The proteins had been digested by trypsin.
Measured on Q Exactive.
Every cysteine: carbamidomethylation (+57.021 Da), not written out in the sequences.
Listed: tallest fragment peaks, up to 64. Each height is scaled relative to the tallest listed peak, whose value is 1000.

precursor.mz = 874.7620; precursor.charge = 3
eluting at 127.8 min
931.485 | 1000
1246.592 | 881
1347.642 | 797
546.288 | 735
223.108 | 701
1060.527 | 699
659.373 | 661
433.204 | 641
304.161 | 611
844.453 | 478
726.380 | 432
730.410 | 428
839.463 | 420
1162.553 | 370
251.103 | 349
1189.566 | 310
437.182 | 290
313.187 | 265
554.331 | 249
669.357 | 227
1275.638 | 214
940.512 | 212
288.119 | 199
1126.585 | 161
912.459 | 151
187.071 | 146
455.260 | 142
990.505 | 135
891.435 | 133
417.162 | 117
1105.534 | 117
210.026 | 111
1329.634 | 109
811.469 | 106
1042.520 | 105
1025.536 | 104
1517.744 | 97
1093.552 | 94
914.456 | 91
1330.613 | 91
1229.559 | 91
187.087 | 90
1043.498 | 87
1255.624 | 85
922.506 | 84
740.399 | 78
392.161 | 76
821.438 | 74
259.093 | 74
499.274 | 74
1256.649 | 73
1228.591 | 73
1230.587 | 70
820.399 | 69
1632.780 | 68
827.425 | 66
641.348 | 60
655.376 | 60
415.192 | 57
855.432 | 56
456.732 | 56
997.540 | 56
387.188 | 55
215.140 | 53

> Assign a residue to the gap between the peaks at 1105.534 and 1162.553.
Observed difference: 57.019. Matching residue: glycine (G). Residue mass: 57.021.

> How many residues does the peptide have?
It has 24 residues.

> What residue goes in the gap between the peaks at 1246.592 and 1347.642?
The difference is 101.050, which corresponds to threonine (T), residue mass 101.048.

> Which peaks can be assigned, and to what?
304.161 y2, 433.204 y3, 546.288 y4, 659.373 y5, 730.410 y6, 844.453 y7, 931.485 y8, 1060.527 y9, 1189.566 y10, 1246.592 y11, 1347.642 y12, 1517.744 y14, 1632.780 y15, 1093.552 y21^2+, 251.103 b2, 437.182 b3, 820.399 b7, 891.435 b8, 990.505 b9, 1105.534 b10, 1162.553 b11, 1275.638 b12, 415.192 y3-18, 827.425 y7-17, 914.456 y8-17, 1042.520 y9-18, 1043.498 y9-17, 1228.591 y11-18, 1229.559 y11-17, 1329.634 y12-18, 1330.613 y12-17, 223.108 a2, 187.071 internal GE, 215.140 internal IT, 259.093 internal EE, 288.119 internal TGE, 313.187 internal PSK, 387.188 internal DGIT, 417.162 internal TGEE, 455.260 internal PSKAA, 554.331 internal PSKAAV

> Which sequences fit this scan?
SYWPSKAAVDGITGEESNALLEER
Conf.: 99%
Next best: none close